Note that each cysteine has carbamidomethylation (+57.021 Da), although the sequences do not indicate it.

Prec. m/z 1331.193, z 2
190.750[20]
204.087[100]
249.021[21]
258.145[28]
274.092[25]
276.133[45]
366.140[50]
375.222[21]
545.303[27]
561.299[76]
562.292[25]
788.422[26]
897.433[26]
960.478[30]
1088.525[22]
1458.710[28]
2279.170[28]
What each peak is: [(375.222, "y3 +VEK"), (561.299, "y4 +W"), (960.478, "y8"), (1088.525, "y9 +Q"), (545.303, "b5"), (788.422, "b8 +VSG"), (258.145, "y2-H2O")]
Call: GLFQVVSGGM(+15.99)VLQLQQGDQVWVEK (90%)
PTMs: oxidation on M10; Molecular formula: C119H189N31O36S; Calculated monoisotopic mass: 2660.3632 Da; Matched intensity: 38%; Bonds covered: 6 of 23; From protein: Complement C1q subcomponent subunit A (C1QA, P02745); Location: 196-219; Organism: Homo sapiens; Observed mass: 2660.371 Da

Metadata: Sample species: Homo sapiens. Wound fluid proteins separated by gel; gel regions excised, reduced, alkylated, in-gel trypsin digested; retention time peptide standards spiked; nano-LC with trap column, 90 min gradient; Q Exactive HF data-dependent acquisition, label-free. Experimental condition: material: wound fluid; clinical group: fingertip amputation wound; treatment: silicone finger cap. Protease: trypsin. Instrument of acquisition: Q Exactive HF.